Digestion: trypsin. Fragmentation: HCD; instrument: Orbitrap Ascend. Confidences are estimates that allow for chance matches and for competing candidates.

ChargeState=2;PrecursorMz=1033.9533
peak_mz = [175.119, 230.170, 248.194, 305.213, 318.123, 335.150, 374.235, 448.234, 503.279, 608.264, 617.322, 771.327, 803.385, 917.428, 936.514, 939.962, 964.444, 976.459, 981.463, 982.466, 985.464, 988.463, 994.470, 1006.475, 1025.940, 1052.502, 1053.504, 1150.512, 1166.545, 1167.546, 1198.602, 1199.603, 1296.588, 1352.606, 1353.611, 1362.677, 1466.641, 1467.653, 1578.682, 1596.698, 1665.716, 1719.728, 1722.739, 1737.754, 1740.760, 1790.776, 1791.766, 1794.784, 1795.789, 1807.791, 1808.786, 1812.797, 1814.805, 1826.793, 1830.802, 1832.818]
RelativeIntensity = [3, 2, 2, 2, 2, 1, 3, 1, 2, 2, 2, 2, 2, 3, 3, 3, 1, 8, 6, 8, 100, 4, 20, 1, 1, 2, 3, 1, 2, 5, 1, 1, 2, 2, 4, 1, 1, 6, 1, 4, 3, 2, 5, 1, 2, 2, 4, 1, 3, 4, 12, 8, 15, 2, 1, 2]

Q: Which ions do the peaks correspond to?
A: 175.119 -> y1 +R | 335.150 -> y2 +C[Carbamidomethyl] | 448.234 -> y3 +I | 608.264 -> y4 +C[Carbamidomethyl] | 771.327 -> y5 +Y | 981.463 -> y7 +PI | 1052.502 -> y8 +A | 1166.545 -> y9 +N | 1352.606 -> y11 +GE | 1466.641 -> y12 +N | 1296.588 -> b9 | 318.123 -> y2-17 | 964.444 -> y7-17 | 503.279 -> b2-98 | 617.322 -> b3-98 | 803.385 -> b5-98 | 917.428 -> b6-98 | 988.463 -> b7-98 | 1198.602 -> b9-98 | 305.213 -> intact tag | 1199.603 -> b9-98 M+1

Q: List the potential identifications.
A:
#1 [TMTpro]-S[Phospho]ENGENAPIYC[Carbamidomethyl]IC[Carbamidomethyl]R, probability 0.99

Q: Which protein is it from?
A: CXXC-type zinc finger protein 1 (CXXC1, Q9P0U4), residues 19 to 32.

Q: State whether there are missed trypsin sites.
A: Count: 0.

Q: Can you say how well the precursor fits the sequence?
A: Calculated m/z 1033.9534 implies an error of -0.1 ppm.

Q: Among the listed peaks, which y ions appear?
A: y1, y2, y3, y4, y5, y7, y8, y9, y11 and y12.